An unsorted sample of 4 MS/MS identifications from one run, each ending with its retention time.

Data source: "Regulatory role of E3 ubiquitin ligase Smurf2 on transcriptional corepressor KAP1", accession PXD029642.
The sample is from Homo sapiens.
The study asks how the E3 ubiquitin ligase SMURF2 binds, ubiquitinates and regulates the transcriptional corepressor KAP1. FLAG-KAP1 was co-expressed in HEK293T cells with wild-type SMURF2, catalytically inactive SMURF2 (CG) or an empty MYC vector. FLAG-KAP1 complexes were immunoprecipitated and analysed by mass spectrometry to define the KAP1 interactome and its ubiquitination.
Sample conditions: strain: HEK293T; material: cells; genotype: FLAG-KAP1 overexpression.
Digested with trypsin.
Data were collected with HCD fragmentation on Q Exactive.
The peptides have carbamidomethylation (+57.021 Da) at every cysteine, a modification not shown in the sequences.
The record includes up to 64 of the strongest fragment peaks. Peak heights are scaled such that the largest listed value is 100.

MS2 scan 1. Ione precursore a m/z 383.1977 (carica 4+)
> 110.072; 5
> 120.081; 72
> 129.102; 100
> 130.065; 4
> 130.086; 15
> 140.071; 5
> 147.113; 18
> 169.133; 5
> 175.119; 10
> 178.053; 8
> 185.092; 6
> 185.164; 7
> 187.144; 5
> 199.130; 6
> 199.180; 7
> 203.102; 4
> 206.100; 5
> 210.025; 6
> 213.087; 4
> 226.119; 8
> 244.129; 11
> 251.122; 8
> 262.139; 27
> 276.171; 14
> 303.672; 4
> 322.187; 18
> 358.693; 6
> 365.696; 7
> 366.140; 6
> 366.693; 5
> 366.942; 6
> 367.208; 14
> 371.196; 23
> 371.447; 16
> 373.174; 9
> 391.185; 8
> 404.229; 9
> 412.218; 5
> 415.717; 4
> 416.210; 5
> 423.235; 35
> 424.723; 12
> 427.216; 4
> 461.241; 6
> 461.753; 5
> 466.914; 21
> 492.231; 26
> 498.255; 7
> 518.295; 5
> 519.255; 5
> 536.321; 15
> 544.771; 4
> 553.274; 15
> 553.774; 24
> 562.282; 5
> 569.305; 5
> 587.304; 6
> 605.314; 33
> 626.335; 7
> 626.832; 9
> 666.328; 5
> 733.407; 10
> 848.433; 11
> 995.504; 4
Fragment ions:
ion	m/z
y1+	147.113
y2+	262.139
y3+	391.185
y4+	492.231
y5+	605.314
y6+	733.407
y6++	367.208
y7+	848.433
y7++	424.723
y8+	995.504
y8++	498.255
y9++	562.282
y10++	626.335
y11+++	466.914
y1-H2O+	129.102
y1-NH3+	130.086
y2-H2O+	244.129
y3-H2O+	373.174
y5-H2O+	587.304
y6-NH3++	358.693
y7-H2O++	415.717
y7-NH3++	416.210
y9-H2O++	553.274
y9-NH3++	553.774
a2+	251.122
internal FK	276.171
internal FKQ	404.229
internal KQFN(deam)	519.255
F immonium	120.081
y10++ M+1	626.832
Match: MFKQFN(deam)KLTEDK
Match confidence: confident, 99%
RT (min): 37.2

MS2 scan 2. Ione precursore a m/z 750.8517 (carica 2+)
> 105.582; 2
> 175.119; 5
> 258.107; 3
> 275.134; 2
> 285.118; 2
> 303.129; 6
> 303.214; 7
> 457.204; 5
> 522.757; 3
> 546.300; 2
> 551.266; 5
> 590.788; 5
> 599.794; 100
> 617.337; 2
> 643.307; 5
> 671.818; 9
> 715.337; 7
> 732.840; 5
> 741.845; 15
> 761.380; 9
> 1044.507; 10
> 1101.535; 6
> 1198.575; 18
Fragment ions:
ion	m/z
y1+	175.119
y2+	303.214
y5+	546.300
y6+	617.337
y11+	1044.507
y11++	522.757
y12+	1101.535
y12++	551.266
y13+	1198.575
y13++	599.794
y14++	643.307
y15++	671.818
y16++	715.337
b4+	303.129
b6+	457.204
y13-H2O++	590.788
b4-H2O+	285.118
a4+	275.134
precursor-H2O++	741.845
Match: ASGSPGPGEGSAGGEKR
Match confidence: confident, 99%
RT (min): 14.1

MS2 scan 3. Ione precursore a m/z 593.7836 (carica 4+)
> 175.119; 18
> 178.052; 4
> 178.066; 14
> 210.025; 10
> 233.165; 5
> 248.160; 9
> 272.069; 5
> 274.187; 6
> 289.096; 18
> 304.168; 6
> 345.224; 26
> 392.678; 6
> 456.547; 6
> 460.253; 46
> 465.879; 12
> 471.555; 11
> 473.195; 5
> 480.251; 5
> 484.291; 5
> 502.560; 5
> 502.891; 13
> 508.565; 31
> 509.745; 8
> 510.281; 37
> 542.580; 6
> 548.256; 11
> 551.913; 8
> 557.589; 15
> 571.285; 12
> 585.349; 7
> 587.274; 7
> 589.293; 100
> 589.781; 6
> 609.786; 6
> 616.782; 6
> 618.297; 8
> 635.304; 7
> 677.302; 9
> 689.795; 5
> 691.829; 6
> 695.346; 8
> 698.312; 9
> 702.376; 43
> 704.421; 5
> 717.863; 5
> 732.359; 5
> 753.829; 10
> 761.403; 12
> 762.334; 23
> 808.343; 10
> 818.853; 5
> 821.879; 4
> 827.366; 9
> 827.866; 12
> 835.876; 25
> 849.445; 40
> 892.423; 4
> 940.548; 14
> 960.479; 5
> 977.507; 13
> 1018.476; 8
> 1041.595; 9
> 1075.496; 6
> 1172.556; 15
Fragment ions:
ion	m/z
y1+	175.119
y2+	274.187
y3+	345.224
y4+	460.253
y5+	589.293
y6+	702.376
y7+	849.445
y8+	977.507
y17+++	695.346
b2+	289.096
b10++	616.782
b11++	698.312
b11+++	465.879
b12++	762.334
b12+++	508.565
b13++	835.876
b13+++	557.589
b14++	892.423
y5-H2O+	571.285
y8-NH3+	960.479
y8-H2O++	480.251
b2-NH3+	272.069
b11-NH3++	689.795
b12-NH3++	753.829
b13-NH3++	827.366
b13-NH3++ M+1	827.866
Match: CQLNAHKDHQYQFLEDAVR
Match confidence: confident, 99%
RT (min): 45.6

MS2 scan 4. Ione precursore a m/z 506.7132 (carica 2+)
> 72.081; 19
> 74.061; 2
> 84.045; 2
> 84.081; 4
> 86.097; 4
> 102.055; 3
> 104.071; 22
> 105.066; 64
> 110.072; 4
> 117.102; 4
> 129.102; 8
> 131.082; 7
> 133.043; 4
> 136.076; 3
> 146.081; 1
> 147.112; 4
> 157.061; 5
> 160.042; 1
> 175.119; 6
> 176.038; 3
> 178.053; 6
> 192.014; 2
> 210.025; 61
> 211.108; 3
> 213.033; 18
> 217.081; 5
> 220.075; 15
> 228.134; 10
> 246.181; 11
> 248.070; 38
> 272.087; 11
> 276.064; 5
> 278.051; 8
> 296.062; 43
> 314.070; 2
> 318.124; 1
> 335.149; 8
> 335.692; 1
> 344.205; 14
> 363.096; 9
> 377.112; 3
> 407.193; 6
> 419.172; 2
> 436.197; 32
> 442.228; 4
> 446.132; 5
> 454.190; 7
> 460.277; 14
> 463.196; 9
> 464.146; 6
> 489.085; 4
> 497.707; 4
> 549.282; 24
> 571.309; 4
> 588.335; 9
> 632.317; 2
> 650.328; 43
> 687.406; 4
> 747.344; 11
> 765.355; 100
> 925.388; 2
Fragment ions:
ion	m/z
y1+	175.119
y2+	335.149
y3+	436.197
y4+	549.282
y5+	650.328
y6+	765.355
y7+	925.388
y7++	463.196
b2+	248.070
b3+	363.096
b4+	464.146
y2-NH3+	318.124
y3-NH3+	419.172
y5-H2O+	632.317
y6-H2O+	747.344
y7-H2O++	454.190
b4-H2O+	446.132
a2+	220.075
precursor-H2O++	497.707
internal DT	217.081
internal CD	276.064
internal CDT	377.112
T immonium	74.061
L/I immonium	86.097
C(cam) immonium	133.043
Match: SCDTLTCR
Match confidence: confident, 99%
RT (min): 22.0